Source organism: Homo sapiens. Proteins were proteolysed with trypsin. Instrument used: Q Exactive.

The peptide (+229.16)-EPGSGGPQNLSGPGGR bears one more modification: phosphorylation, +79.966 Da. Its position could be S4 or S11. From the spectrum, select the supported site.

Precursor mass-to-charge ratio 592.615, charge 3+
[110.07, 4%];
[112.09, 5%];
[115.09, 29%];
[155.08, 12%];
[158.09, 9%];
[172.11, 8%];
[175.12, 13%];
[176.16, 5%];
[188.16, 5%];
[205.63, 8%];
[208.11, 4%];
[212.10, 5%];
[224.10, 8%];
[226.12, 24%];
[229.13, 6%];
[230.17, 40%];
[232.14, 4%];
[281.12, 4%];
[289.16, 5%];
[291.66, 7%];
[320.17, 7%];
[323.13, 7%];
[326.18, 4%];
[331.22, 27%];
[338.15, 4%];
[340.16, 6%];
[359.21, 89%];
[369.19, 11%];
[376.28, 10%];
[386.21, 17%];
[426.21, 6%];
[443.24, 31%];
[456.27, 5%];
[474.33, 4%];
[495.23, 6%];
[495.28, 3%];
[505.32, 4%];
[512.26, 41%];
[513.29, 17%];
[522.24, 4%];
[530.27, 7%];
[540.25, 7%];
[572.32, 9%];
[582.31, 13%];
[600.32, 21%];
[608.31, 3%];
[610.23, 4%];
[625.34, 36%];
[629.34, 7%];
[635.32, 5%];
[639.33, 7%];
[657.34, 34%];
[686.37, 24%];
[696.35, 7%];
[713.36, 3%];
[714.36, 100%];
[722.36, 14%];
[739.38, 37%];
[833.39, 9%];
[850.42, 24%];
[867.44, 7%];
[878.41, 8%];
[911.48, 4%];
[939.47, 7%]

Localized to S11: (+229.16)-EPGSGGPQNLS(+79.97)GPGGR. Placement on S11 fits b4 at 600.32, b5 at 657.34 and b6 at 714.36; placement on S4 does not.

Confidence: 0.99
Ions assigned: 112.09 imm. R-NH3; 155.08 int PG; 158.09 y1-NH3; 175.12 y1; 212.10 int GGP; 226.12 int PQ; 230.17 tag ion; 232.14 y2; 289.16 y3; 331.22 a1; 340.16 int PQN; 359.21 b1; 369.19 y4-NH3; 386.21 y4; 426.21 y5-NH3; 443.24 y5; 456.27 b2; 495.28 b3-H2O; 512.26 y6-H3PO4; 513.29 b3; 572.32 a4; 582.31 b4-H2O; 600.32 b4; 610.23 y6; 625.34 y7-H3PO4; 629.34 a5; 639.33 b5-H2O; 657.34 b5; 686.37 a6; 696.35 b6-H2O; 714.36 b6; 739.38 y8-H3PO4; 867.44 y9-H3PO4; 911.48 a8; 939.47 b8